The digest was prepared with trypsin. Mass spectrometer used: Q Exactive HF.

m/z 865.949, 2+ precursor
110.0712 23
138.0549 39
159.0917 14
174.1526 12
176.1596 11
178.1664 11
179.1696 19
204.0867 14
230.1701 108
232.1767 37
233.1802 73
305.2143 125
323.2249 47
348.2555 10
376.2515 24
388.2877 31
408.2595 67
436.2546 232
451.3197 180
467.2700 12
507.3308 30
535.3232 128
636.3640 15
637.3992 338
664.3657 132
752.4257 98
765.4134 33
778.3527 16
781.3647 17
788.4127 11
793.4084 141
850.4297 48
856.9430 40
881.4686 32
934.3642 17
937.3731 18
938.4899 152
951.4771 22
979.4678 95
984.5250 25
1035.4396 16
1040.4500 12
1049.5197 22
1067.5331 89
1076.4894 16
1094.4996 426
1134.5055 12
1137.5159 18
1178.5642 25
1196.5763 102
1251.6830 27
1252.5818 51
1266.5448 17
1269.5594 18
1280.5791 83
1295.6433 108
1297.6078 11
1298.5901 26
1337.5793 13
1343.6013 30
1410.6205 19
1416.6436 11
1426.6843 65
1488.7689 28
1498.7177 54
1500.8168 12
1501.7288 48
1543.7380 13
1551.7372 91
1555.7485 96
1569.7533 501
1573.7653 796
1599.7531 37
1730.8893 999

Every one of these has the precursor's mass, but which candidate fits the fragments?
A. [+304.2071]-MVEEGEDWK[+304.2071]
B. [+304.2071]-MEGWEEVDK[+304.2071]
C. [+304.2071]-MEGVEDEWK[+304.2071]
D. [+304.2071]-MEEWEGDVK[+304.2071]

Answer A: [+304.2071]-MVEEGEDWK[+304.2071].

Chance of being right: 99%
Fragment annotation: immonium W 159.09, cleaved tag 305.21, a1 408.26, b1 436.25, y1 451.32, a2 507.33, b2 535.32, y2 637.40, b3 664.37, y3 752.43, a4 765.41, b4 793.41, b5 850.43, p-H2O²⁺ 856.94, y4 881.47, y5 938.49, a6 951.48, b6 979.47, y6-H2O 1049.52, y6 1067.53, b7-H2O 1076.49, b7 1094.50, y7-H2O 1178.56, y7 1196.58, a8 1252.58, b8 1280.58, y8 1295.64, p 1730.89